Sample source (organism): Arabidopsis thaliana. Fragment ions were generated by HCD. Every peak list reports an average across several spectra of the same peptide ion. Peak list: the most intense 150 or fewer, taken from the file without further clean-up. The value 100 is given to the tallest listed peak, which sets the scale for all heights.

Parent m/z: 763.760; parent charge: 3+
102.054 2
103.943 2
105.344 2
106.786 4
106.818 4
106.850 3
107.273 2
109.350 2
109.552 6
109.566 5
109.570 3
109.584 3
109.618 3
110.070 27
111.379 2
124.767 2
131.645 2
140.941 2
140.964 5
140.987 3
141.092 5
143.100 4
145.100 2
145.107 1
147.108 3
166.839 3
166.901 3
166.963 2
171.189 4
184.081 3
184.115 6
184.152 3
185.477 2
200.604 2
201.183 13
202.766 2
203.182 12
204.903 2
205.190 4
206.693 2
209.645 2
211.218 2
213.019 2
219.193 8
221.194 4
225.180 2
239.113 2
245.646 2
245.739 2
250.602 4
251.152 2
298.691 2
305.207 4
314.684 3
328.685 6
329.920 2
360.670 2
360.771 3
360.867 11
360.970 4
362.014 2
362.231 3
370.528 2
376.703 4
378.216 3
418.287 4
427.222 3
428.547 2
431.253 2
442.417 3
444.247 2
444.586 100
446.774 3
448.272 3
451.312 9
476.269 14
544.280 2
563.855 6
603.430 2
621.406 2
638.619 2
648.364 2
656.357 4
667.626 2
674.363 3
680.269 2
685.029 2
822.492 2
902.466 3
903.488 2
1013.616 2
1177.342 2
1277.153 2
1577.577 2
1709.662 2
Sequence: [+304.2054]-GNPTVEVDIHTSNGIK[+304.2054]
Match probability: 90%
Molecular formula: C85[13C]14H165N27[15N]2O32; Theoretical neutral mass: 2288.2586 Da; Intensity explained: 17%; Bond coverage: 7 of 15; Source protein: Bifunctional enolase 2/transcriptional activator (ENO2, P25696); Residues: 17-32; Protein's organism: Arabidopsis thaliana; Order taken from the database: P3-T4, V5-E6, V7-T11, S12-N13, G14-I15
Identified fragments: 102.054 -> immonium E, 110.070 -> immonium H, 305.207 -> whole tag, 362.231 -> b1, 448.272 -> a2, 451.312 -> y1, 476.269 -> b2, 621.406 -> y3, 656.357 -> b4-H2O, 674.363 -> b4, 822.492 -> y5, 902.466 -> b6